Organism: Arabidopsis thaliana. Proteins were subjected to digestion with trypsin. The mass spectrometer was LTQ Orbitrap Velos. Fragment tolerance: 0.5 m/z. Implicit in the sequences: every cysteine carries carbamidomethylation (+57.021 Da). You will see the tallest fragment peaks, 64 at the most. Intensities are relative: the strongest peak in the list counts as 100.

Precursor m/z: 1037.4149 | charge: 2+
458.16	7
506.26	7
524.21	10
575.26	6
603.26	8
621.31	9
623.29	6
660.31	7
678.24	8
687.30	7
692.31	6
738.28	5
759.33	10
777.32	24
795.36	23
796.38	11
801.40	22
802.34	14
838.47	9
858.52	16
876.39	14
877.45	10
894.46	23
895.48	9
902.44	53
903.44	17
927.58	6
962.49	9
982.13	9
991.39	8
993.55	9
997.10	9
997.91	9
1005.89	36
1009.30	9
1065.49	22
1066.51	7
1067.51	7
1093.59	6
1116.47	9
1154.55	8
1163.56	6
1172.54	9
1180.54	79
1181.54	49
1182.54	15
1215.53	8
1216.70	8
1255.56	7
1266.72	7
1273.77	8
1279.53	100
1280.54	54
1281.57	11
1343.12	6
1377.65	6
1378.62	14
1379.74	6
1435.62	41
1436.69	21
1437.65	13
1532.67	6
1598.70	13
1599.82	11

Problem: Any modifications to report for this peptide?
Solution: Yes, the peptide is modified: oxidation on M17.

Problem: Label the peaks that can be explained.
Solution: 458.16 b5-H2O, 506.26 y4-H2O, 524.21 y4, 621.31 b6-H2O, 678.24 b7-H2O, 687.30 y5, 777.32 b8-H2O, 795.36 b8, 796.38 b8 13C, 801.40 y6, 802.34 y6 13C, 876.39 b9-H2O, 894.46 b9, 895.48 b9 13C, 902.44 y7, 903.44 y7 13C, 927.58 y16-H2O^2, 991.39 b10-H2O, 1065.49 y8, 1066.51 y8 13C, 1154.55 b11-H2O, 1163.56 y9-NH3, 1172.54 b11, 1180.54 y9, 1181.54 y9 13C, 1255.56 b12-H2O, 1279.53 y10, 1280.54 y10 13C, 1378.62 y11, 1379.74 y11 13C, 1435.62 y12, 1436.69 y12 13C, 1532.67 b14-H2O, 1598.70 y13, 1599.82 y13 13C

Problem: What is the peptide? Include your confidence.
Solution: DSDGTYGVVDYTNYDDM(ox)K
Conf.: 0.99

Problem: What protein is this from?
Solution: Serine/arginine-rich splicing factor SR34A (SR34A, A2RVS6), residues 156 to 173; it is shared, with other genes numbering 1.

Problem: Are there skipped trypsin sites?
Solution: None present.

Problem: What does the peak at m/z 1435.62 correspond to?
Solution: Peak m/z 1435.62 -> y12: the last 12 residues (GVVDYTNYDDMK), charge 1+.